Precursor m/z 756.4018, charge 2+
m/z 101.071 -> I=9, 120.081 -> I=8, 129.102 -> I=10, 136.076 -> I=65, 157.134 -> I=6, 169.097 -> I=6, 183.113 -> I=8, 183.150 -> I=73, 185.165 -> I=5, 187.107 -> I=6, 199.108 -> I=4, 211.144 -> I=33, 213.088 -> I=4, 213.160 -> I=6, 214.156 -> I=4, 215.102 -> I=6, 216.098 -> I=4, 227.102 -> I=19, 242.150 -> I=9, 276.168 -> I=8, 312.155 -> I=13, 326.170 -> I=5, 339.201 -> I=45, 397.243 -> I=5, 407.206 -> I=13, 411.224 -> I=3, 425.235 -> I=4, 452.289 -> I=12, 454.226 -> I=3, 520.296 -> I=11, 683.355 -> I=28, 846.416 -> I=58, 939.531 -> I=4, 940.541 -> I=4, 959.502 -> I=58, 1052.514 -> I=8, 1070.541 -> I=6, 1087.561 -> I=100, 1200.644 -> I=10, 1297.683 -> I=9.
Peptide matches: {"VDPIQLYYLMSR(me)": "90%"}
Modifications: methylation on R12; Elemental formula: C70H110N16O19S; Precursor error: +2.4 ppm; Share of listed intensity explained: 85%; Bond coverage: 9 of 11; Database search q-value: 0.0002; Residues the ladder does not order: V1-D2, S11-R12
Interpreted peaks:
m/z 101.071 -> I=9 = immonium Q, 120.081 -> I=8 = none, 129.102 -> I=10 = none, 136.076 -> I=65 = immonium Y, 157.134 -> I=6 = none, 169.097 -> I=6 = none, 183.113 -> I=8 = none, 183.150 -> I=73 = int. PI-CO, 185.165 -> I=5 = none, 187.107 -> I=6 = a2, 199.108 -> I=4 = none, 211.144 -> I=33 = int. PI, 213.088 -> I=4 = int. DP, 213.160 -> I=6 = none, 214.156 -> I=4 = int. IQ-CO, 215.102 -> I=6 = b2, 216.098 -> I=4 = none, 227.102 -> I=19 = none, 242.150 -> I=9 = int. IQ, 276.168 -> I=8 = y2, 312.155 -> I=13 = b3, 326.170 -> I=5 = int. DPI, 339.201 -> I=45 = int. PIQ, 397.243 -> I=5 = a4, 407.206 -> I=13 = y3, 411.224 -> I=3 = none, 425.235 -> I=4 = b4, 452.289 -> I=12 = int. PIQL, 454.226 -> I=3 = int. DPIQ, 520.296 -> I=11 = y4, 683.355 -> I=28 = y5, 846.416 -> I=58 = y6, 939.531 -> I=4 = none, 940.541 -> I=4 = none, 959.502 -> I=58 = y7, 1052.514 -> I=8 = none, 1070.541 -> I=6 = y8-NH3, 1087.561 -> I=100 = y8, 1200.644 -> I=10 = y9, 1297.683 -> I=9 = none.

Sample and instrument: The sample was sourced from Bacillus subtilis subsp. subtilis str. 168. Sample conditions: strain: 168. Proteins were cut into peptides with trypsin. Acquisition instrument: Q Exactive.